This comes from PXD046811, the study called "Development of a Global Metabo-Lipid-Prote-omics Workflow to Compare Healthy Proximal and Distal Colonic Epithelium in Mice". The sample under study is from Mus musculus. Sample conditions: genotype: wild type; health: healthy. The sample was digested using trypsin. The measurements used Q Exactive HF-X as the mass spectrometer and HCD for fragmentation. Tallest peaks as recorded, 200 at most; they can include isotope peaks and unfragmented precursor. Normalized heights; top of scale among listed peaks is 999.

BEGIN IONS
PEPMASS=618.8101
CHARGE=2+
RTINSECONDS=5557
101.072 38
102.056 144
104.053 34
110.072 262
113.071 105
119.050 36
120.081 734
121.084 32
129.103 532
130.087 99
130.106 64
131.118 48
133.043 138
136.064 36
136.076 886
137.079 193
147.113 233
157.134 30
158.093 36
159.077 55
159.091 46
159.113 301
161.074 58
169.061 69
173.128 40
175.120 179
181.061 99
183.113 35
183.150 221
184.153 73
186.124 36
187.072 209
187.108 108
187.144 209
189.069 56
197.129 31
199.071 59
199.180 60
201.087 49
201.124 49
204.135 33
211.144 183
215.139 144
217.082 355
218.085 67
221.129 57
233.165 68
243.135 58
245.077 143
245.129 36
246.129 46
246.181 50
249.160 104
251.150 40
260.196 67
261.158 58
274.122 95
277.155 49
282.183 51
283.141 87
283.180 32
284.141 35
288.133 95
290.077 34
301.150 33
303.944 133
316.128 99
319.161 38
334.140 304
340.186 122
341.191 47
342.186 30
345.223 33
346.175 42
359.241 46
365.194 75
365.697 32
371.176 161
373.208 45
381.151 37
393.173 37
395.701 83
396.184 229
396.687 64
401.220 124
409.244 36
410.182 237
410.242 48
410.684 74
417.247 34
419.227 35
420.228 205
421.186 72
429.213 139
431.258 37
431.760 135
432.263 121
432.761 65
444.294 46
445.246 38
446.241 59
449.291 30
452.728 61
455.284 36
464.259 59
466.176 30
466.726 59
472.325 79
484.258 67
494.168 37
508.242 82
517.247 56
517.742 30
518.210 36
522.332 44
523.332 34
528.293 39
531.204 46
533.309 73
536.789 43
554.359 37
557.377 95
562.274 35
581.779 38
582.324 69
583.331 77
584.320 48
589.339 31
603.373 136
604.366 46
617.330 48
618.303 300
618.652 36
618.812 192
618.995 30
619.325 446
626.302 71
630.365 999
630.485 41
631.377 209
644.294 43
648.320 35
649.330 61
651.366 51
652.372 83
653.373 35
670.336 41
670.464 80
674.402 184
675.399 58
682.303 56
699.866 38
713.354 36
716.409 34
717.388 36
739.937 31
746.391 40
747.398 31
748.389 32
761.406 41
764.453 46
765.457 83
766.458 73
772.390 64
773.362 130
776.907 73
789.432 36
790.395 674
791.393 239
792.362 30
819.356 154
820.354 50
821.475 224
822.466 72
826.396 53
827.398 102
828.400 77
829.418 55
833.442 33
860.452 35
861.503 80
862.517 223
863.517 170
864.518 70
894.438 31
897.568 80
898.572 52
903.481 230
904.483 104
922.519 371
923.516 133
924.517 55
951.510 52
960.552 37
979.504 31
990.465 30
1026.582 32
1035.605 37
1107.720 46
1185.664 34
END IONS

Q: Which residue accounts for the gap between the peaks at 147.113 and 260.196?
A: The difference is 113.083, which corresponds to leucine or isoleucine (L/I), residue mass 113.084.

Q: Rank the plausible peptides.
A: EGFLC[+57.0215]PLC[+57.0215]LK
Probability correct: 0.99

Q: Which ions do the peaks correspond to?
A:
- 147.113: y1
- 260.196: y2
- 420.228: y3
- 533.309: y4
- 630.365: y5
- 790.395: y6
- 395.701: y6++
- 903.481: y7
- 187.072: b2
- 334.140: b3
- 129.103: y1-H2O
- 130.087: y1-NH3
- 773.362: y6-NH3
- 169.061: b2-H2O
- 316.128: b3-H2O
- 429.213: b4-H2O
- 102.056: a1
- 159.077: a2
- 618.812: p++
- 371.176: internal-LC[+57.0215]P
- 484.258: internal-LC[+57.0215]PL
- 531.204: internal-C[+57.0215]PLC[+57.0215]
- 120.081: imm. F
- 133.043: imm. C(cam)
- 121.084: imm. F M+1
- 130.106: y1-H2O M+1
- 791.393: y6 M+1
- 904.483: y7 M+1

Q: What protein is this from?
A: Rabenosyn-5 (Rbsn, Q80Y56), residues 12 to 21.

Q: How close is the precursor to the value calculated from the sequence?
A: Theoretical m/z 618.8094; mass error +1.1 ppm.

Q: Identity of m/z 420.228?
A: m/z 420.228, ion y3, the last 3 residues (CLK), charge 1+.

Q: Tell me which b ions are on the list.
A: b2 and b3.